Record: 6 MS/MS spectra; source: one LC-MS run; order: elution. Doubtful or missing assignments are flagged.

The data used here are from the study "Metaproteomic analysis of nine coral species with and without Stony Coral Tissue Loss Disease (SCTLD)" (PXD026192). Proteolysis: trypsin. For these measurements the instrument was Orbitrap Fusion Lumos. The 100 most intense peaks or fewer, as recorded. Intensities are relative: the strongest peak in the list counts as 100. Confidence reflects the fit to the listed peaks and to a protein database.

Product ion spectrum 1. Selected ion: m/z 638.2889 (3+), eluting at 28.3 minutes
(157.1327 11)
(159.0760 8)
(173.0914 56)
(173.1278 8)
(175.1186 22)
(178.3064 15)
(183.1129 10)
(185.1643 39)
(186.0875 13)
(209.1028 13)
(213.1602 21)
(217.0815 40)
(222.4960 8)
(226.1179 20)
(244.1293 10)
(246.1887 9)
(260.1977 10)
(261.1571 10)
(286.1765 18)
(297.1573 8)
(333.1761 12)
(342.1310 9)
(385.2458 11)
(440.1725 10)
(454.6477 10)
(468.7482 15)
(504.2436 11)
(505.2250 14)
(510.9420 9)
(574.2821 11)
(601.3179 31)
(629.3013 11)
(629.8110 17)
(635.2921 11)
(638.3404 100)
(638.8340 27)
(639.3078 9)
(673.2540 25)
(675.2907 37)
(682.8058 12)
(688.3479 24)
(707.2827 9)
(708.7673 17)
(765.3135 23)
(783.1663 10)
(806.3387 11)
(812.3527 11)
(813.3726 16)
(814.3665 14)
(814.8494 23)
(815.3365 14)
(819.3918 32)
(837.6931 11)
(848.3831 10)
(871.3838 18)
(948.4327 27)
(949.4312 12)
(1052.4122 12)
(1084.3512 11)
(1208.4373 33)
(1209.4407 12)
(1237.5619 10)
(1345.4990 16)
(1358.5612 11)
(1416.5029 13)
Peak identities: none made
What it could be: no peptide assigned

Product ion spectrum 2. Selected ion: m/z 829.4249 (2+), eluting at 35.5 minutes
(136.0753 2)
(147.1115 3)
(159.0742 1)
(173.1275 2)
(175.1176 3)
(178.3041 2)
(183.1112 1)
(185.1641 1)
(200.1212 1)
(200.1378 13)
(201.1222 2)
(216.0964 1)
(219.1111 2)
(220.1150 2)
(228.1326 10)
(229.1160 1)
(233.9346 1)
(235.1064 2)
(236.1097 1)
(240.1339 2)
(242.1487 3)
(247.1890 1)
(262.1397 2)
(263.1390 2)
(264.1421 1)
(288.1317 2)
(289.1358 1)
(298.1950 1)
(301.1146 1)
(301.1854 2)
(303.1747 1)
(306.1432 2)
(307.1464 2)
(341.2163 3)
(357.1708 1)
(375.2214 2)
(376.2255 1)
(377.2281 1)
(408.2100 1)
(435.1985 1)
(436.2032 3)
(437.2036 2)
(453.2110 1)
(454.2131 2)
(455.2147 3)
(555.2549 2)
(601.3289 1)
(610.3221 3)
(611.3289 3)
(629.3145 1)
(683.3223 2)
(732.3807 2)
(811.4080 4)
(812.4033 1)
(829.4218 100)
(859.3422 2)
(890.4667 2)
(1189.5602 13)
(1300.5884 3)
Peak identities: none made
What it could be: not identified

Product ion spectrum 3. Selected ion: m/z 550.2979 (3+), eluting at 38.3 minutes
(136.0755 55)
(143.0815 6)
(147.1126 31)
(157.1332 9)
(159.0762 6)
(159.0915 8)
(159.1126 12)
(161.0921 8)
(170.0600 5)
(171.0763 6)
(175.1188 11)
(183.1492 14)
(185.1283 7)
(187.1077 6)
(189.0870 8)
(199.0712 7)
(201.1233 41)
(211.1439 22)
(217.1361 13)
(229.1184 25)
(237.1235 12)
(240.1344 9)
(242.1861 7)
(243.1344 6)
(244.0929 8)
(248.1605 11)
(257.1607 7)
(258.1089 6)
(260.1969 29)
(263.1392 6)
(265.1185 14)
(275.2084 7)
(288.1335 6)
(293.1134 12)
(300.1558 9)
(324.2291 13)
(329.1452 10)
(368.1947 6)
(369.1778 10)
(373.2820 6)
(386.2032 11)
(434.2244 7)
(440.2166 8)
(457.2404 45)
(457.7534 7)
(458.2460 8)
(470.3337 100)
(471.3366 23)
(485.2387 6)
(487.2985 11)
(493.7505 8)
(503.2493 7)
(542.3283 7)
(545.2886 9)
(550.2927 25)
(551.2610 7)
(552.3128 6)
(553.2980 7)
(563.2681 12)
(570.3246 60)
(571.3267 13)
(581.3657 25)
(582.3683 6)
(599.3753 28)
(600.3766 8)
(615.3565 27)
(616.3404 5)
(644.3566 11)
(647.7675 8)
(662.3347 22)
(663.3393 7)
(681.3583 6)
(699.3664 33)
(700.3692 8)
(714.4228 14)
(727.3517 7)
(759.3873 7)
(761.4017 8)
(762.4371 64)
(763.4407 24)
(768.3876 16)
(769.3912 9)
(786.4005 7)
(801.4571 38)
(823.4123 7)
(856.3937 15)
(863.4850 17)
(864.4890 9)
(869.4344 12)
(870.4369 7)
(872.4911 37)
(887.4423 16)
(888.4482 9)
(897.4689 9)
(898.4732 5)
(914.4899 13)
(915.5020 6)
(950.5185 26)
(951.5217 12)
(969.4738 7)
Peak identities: 147.1126: y1, 260.1969: y2, 373.2820: y3, 470.3337: y4, 599.3753: y5, 762.4371: y6, 863.4850: y7, 950.5185: y8, 257.1607: b2, 386.2032: b3, 457.2404: b4, 570.3246: b5, 699.3664: b6, 786.4005: b7, 887.4423: b8, 242.1861: y2-H2O, 581.3657: y5-H2O, 240.1344: b2-NH3, 368.1947: b3-H2O, 369.1778: b3-NH3, 440.2166: b4-NH3, 552.3128: b5-H2O, 553.2980: b5-NH3, 681.3583: b6-H2O, 768.3876: b7-H2O, 869.4344: b8-H2O, 542.3283: a5, 157.1332: AL-CO internal, 161.0921: ST-CO internal, 171.0763: ST-H2O internal, 183.1492: PL-CO internal, 185.1283: AL internal, 189.0870: ST internal, 211.1439: PL internal, 237.1235: TY-CO internal, 243.1344: LE internal, 258.1089: QE internal, 265.1185: TY internal, 293.1134: YE internal, 324.2291: PLL internal, 329.1452: QEA internal, 503.2493: YEPL internal, 136.0755: imm(Y), 458.2460: b4 iso1, 471.3366: y4 iso1, 571.3267: b5 iso1, 582.3683: y5-H2O iso1, 600.3766: y5 iso1, 700.3692: b6 iso1, 763.4407: y6 iso1, 769.3912: b7-H2O iso1, 864.4890: y7 iso1, 870.4369: b8-H2O iso1, 888.4482: b8 iso1, 951.5217: y8 iso1
What it could be:
1. KQEALESTYEPLLK (0.99)
Molecular formula: C74H121N17O25 | Mass error: -0.0 ppm | Explained intensity: 64%
Looks chimeric with: DLASVQALQR/2 at m/z 550.81, with 175.1188: y1, 229.1184: b2, 300.1558: b3, 487.2985: y4, 615.3565: y5, 714.4228: y6, 801.4571: y7, 872.4911: y8

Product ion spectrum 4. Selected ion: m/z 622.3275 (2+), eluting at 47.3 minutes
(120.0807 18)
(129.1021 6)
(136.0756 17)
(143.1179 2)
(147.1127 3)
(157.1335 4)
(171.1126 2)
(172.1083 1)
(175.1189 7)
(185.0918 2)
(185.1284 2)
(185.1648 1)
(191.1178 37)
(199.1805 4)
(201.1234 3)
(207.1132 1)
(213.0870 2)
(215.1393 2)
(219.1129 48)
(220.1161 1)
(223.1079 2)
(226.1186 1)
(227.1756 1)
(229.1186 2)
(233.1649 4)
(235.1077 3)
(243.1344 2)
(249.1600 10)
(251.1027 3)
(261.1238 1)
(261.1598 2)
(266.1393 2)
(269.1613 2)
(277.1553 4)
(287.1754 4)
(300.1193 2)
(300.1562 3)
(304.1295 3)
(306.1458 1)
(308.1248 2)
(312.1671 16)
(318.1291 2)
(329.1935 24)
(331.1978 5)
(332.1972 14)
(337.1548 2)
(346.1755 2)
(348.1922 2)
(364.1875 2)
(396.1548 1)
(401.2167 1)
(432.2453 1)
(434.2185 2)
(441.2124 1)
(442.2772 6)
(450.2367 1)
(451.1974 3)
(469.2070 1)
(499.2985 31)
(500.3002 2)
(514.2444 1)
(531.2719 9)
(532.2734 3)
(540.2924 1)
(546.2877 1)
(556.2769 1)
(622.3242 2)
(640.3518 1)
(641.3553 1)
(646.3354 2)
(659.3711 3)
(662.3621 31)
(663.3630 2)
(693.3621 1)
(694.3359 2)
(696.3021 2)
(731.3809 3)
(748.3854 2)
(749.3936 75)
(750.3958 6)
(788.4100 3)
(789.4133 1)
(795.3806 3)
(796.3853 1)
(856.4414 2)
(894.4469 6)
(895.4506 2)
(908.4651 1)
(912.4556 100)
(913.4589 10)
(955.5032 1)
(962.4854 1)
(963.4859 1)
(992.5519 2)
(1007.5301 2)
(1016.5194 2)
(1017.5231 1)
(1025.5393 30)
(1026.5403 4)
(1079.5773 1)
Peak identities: 175.1189: y1, 329.1935: y3, 442.2772: y4, 499.2985: y5, 662.3621: y6, 749.3936: y7, 912.4556: y8, 1025.5393: y9, 219.1129: b2, 332.1972: b3, 312.1671: y3-NH3, 731.3809: y7-H2O, 894.4469: y8-H2O, 1007.5301: y9-H2O, 191.1178: a2, 622.3242: precursor^2+, 143.1179: GL-CO internal, 171.1126: GL internal, 223.1079: YS-CO internal, 233.1649: FI-CO internal, 249.1600: IY-CO internal, 251.1027: YS internal, 261.1598: FI internal, 277.1553: IY internal, 308.1248: SYG internal, 346.1755: IYS-H2O internal, 364.1875: IYS internal, 120.0807: imm(F), 136.0756: imm(Y), 220.1161: b2 iso1, 500.3002: y5 iso1, 663.3630: y6 iso1, 750.3958: y7 iso1, 895.4506: y8-H2O iso1, 913.4589: y8 iso1, 1026.5403: y9 iso1
What it could be:
1. AFIYSYGLPGR (0.99)
Molecular formula: C60H86N14O15 | Mass error: +0.6 ppm | Explained intensity: 80%

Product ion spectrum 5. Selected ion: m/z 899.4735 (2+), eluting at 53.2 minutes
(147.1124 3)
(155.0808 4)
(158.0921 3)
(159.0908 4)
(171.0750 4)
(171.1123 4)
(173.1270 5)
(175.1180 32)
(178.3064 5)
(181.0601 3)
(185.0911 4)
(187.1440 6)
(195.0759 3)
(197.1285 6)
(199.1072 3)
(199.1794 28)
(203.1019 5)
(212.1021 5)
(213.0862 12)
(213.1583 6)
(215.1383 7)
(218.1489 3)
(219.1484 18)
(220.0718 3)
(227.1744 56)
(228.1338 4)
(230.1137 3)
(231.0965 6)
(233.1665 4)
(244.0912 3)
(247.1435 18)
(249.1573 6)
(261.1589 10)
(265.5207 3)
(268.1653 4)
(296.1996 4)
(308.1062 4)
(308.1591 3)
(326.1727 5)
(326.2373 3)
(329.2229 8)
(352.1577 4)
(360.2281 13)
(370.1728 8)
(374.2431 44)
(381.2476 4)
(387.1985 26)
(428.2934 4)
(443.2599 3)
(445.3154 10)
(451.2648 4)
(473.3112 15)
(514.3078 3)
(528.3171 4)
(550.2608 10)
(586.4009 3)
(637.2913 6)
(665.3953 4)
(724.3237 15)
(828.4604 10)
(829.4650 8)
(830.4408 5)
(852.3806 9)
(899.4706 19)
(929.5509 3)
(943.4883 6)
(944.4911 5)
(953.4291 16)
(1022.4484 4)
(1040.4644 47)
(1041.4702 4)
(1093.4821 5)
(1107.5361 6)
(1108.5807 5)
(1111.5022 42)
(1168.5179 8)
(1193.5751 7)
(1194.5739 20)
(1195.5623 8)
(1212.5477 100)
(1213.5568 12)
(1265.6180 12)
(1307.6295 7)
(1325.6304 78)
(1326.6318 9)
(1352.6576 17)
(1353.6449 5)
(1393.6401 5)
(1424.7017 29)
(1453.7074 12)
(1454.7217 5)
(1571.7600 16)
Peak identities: none made
What it could be: none found

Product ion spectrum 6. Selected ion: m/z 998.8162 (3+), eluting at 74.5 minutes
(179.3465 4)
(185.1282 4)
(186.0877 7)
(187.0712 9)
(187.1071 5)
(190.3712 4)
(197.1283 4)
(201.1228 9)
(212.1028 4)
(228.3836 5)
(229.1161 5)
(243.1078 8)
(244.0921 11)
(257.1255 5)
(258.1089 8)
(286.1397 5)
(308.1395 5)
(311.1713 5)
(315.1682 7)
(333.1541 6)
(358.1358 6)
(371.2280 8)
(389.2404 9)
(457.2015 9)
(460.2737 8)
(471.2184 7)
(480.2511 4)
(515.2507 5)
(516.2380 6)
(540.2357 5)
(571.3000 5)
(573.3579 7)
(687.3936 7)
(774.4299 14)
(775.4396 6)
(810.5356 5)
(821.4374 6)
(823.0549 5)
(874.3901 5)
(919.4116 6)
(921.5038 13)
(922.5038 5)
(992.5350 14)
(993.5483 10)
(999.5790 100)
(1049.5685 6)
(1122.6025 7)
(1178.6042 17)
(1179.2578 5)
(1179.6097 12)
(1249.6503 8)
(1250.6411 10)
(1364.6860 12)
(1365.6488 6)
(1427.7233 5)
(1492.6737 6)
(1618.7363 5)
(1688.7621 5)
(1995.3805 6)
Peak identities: 389.2404: y3, 460.2737: y4, 573.3579: y5, 687.3936: y6, 774.4299: y7, 921.5038: y8, 992.5350: y9, 1178.6042: y11, 1249.6503: y12, 1364.6860: y13, 243.1078: b3, 371.2280: y3-H2O, 244.0921: DAG internal, 257.1255: GQA internal, 258.1089: AGE internal, 286.1397: LGD internal, 333.1541: FGQ internal, 775.4396: y7 iso1, 922.5038: y8 iso1, 1179.6097: y11 iso1
What it could be:
1. GGQELGDESLFGQALQDAGEAFSNLAEIK (0.90)
Molecular formula: C129H200N34O48 | Mass error: +0.4 ppm | Explained intensity: 36%